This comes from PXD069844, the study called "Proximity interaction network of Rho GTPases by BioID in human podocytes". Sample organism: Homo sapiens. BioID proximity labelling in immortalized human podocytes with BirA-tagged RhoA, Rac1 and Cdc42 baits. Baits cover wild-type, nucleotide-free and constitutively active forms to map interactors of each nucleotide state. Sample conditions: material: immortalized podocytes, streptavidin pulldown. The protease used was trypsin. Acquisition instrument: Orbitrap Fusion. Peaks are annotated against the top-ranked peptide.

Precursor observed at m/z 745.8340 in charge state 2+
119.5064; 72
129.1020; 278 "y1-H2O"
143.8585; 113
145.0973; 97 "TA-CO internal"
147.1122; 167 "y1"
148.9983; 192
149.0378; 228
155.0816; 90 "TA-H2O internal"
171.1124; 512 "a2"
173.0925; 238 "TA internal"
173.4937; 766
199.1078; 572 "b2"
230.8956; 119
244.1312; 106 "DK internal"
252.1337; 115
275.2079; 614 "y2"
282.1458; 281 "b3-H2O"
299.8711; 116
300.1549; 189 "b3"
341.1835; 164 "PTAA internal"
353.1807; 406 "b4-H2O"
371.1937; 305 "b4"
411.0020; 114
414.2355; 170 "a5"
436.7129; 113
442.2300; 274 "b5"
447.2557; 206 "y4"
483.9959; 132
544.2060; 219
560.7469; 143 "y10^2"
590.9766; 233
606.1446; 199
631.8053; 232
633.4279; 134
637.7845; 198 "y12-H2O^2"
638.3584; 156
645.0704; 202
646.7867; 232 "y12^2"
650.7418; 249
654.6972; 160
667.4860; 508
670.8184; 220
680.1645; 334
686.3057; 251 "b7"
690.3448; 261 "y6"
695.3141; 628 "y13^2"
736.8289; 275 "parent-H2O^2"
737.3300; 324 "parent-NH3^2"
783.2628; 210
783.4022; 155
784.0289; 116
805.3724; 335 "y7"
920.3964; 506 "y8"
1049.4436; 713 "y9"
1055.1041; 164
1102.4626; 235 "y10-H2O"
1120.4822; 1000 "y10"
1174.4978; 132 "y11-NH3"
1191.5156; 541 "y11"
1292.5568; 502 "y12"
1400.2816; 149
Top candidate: TPTAAEDDNEGDKK
Conf.: 0.99
Mass error: +0.1 ppm
Backbone bonds with an ion: 11 of 13
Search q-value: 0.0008
Protein match: Eukaryotic translation initiation factor 5B (EIF5B, O60841)
Protein positions: 301-314
Precursor neutral mass: 1489.653 Da
Specificity: one end was not made by the enzyme